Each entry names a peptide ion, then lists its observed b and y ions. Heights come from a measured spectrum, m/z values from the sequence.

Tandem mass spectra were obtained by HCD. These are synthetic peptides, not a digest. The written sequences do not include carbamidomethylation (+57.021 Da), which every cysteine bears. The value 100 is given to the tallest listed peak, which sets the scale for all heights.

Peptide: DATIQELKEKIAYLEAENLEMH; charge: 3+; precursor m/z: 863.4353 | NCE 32
156.08 ... 100.0 y1
187.07 ... 13.0 b2
287.12 ... 25.0 y2
288.12 ... 61.0 b3
401.20 ... 12.0 b4
416.16 ... 9.0 y3
529.26 ... 14.0 b5
643.29 ... 13.0 y5
658.30 ... 8.0 b6
670.87 ... 7.0 b12^2+
772.33 ... 16.0 y6
843.37 ... 26.0 y7
972.41 ... 37.0 y8
1028.53 ... 10.0 b9
1030.53 ... 17.0 b18^2+
1085.49 ... 31.0 y9
1094.55 ... 10.0 y18^2+
1156.62 ... 10.0 b10
1248.56 ... 13.0 y10
1319.59 ... 12.0 y11

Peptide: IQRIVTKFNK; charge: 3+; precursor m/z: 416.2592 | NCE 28
147.11 ... 12.0 y1
199.63 ... 3.0 b3^2+
242.15 ... 1.0 b2
256.17 ... 9.0 b4^2+
261.16 ... 13.0 y2
268.66 ... 2.0 y4^2+
305.71 ... 3.0 b5^2+
319.19 ... 4.0 y5^2+
398.25 ... 14.0 b3
408.22 ... 23.0 y3
493.81 ... 3.0 b8^2+
503.31 ... 21.0 y8^2+
511.34 ... 19.0 b4
536.32 ... 13.0 y4
550.83 ... 10.0 b9^2+
567.34 ... 100.0 y9^2+
610.40 ... 13.0 b5
637.37 ... 28.0 y5
711.45 ... 7.0 b6
736.44 ... 5.0 y6
839.55 ... 3.0 b7
849.52 ... 1.0 y7

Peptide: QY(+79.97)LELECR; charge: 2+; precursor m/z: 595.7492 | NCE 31
175.12 ... 16.0 y1
335.15 ... 67.0 y2
372.10 ... 19.0 b2
464.19 ... 67.0 y3
485.18 ... 6.0 b3
577.28 ... 100.0 y4
614.22 ... 3.0 b4
706.32 ... 75.0 y5
819.40 ... 66.0 y6
1062.43 ... 17.0 y7

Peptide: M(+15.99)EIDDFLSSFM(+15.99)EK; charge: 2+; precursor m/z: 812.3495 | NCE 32
147.11 ... 6.0 y1
276.16 ... 9.0 y2
277.09 ... 100.0 b2
390.17 ... 76.0 b3
423.19 ... 27.0 y3
505.20 ... 11.0 b4
570.26 ... 19.0 y4
620.22 ... 11.0 b5
657.29 ... 29.0 y5
744.32 ... 67.0 y6
767.29 ... 6.0 b6
857.41 ... 32.0 y7
880.38 ... 1.0 b7
1004.48 ... 20.0 y8
1119.50 ... 16.0 y9
1234.53 ... 40.0 y10
1347.61 ... 17.0 y11
1476.66 ... 3.0 y12

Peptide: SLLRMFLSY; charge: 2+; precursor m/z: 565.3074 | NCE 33
182.08 ... 100.0 y1
201.12 ... 18.0 b2
269.11 ... 82.0 y2
382.20 ... 2.0 y3
470.31 ... 15.0 b4
601.35 ... 12.0 b5
748.42 ... 71.0 b6
816.41 ... 9.0 y6
861.50 ... 98.0 b7
929.49 ... 33.0 y7
948.53 ... 54.0 b8

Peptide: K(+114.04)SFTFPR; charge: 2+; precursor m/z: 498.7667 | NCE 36
175.12 ... 9.0 y1
272.17 ... 25.0 y2
330.18 ... 3.0 b2
419.24 ... 16.0 y3
477.25 ... 2.0 b3
520.29 ... 32.0 y4
667.36 ... 74.0 y5
754.39 ... 100.0 y6

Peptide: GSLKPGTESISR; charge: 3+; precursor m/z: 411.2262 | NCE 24
145.06 ... 25.0 b2
175.12 ... 7.0 y1
188.12 ... 4.0 y3^2+
231.64 ... 7.0 y4^2+
258.14 ... 1.0 b3
262.15 ... 49.0 y2
321.18 ... 1.0 b7^2+
346.68 ... 1.0 y6^2+
375.24 ... 30.0 y3
386.24 ... 2.0 b4
423.72 ... 45.0 y8^2+
462.27 ... 100.0 y4
487.77 ... 48.0 y9^2+
540.31 ... 10.0 b6
544.31 ... 23.0 y10^2+
587.82 ... 1.0 y11^2+
591.31 ... 23.0 y5
641.36 ... 15.0 b7
692.36 ... 2.0 y6
749.38 ... 4.0 y7
770.40 ... 9.0 b8
846.43 ... 51.0 y8
857.44 ... 4.0 b9

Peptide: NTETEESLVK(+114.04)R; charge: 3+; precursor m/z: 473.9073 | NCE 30
175.12 ... 18.0 y1
216.10 ... 16.0 b2
258.67 ... 11.0 y3^2+
315.21 ... 6.0 y4^2+
345.14 ... 4.0 b3
417.26 ... 62.0 y2
446.19 ... 3.0 b4
516.33 ... 100.0 y3
575.23 ... 4.0 b5
629.41 ... 25.0 y4
653.34 ... 12.0 y10^2+
704.27 ... 4.0 b6
716.44 ... 27.0 y5
791.31 ... 3.0 b7
845.48 ... 14.0 y6
974.53 ... 6.0 y7

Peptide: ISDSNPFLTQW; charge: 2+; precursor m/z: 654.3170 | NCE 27
201.12 ... 17.0 b2
205.10 ... 100.0 y1
333.16 ... 37.0 y2
403.18 ... 6.0 b4
434.20 ... 37.0 y3
517.23 ... 33.0 b5
547.29 ... 8.0 y4
614.28 ... 11.0 b6
694.36 ... 5.0 y5
761.35 ... 42.0 b7
791.41 ... 68.0 y6
874.43 ... 36.0 b8
975.48 ... 14.0 b9
992.48 ... 5.0 y8
1103.54 ... 33.0 b10

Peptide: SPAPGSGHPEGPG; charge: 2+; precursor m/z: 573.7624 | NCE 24
173.09 ... 8.0 y2
185.09 ... 40.0 b2
230.11 ... 9.0 y3
256.13 ... 78.0 b3
353.18 ... 3.0 b4
410.20 ... 1.0 b5
446.20 ... 88.0 y10^2+
456.21 ... 24.0 y5
459.21 ... 5.0 b10^2+
481.72 ... 58.0 y11^2+
487.72 ... 5.0 b11^2+
497.24 ... 1.0 b6
530.25 ... 18.0 y12^2+
536.25 ... 3.0 b12^2+
650.29 ... 3.0 y7
691.32 ... 12.0 b8
737.32 ... 3.0 y8
794.34 ... 11.0 y9
891.40 ... 100.0 y10
917.41 ... 5.0 b10
962.43 ... 19.0 y11
974.43 ... 4.0 b11